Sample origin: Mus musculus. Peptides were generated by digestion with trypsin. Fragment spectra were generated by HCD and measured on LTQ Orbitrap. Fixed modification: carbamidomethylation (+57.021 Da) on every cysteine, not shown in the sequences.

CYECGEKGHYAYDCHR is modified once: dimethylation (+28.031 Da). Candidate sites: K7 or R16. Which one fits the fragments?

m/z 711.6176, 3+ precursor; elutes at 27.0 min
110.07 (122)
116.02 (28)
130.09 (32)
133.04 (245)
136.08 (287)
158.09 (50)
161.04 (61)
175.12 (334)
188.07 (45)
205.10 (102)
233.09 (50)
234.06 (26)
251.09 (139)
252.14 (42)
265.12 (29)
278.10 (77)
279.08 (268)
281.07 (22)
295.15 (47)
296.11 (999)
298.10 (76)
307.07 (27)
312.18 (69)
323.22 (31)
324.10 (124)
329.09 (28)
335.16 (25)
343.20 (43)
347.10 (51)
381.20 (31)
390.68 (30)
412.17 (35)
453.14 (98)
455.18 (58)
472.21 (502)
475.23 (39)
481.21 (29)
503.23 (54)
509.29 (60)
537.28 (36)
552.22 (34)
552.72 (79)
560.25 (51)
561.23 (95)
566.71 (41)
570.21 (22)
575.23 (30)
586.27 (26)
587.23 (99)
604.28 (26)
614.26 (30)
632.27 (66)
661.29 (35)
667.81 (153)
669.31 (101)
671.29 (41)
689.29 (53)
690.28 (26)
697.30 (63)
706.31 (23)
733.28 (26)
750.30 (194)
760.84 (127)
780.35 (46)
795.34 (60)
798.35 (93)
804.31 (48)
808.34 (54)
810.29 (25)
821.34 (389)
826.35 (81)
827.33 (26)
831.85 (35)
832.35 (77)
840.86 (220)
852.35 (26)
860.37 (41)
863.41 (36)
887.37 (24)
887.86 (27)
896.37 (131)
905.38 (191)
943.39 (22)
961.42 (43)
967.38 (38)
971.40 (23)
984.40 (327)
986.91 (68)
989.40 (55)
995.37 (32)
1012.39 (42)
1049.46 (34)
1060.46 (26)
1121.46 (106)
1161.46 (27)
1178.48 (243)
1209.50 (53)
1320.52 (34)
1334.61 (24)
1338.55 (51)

CYECGEK[Dimethyl]GHYAYDCHR, with K7 as the site. K7, not R16, is consistent with y1+ at 175.12, y3+ at 472.21 and y6+ at 821.34.

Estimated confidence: 0.90
Labelled peaks:
110.07 H immonium
133.04 a1+
136.08 Y immonium
158.09 y1-NH3+
175.12 y1+
295.15 y2-NH3+
296.11 a2+
298.10 int CH
312.18 y2+
324.10 b2+
329.09 int ECG-H2O
343.20 int GEK[Dimethyl]
347.10 int ECG
453.14 b3+
455.18 y3-NH3+
472.21 y3+
503.23 int CGEK[Dimethyl]
552.72 y8-NH3++
561.23 y8++
566.71 b9-NH3++
570.21 y4-NH3+
575.23 b9++
587.23 y4+
667.81 y10++
733.28 y5-NH3+
750.30 y5+
760.84 y12++
804.31 y6-NH3+
821.34 y6+
831.85 y13-H2O++
840.86 y13++
896.37 y14-H2O++
905.38 y14++
967.38 y7-NH3+
984.40 y7+
986.91 y15++
995.37 b8-NH3+
1012.39 b8+
1121.46 y8+
1161.46 y9-NH3+
1178.48 y9+
1334.61 y10+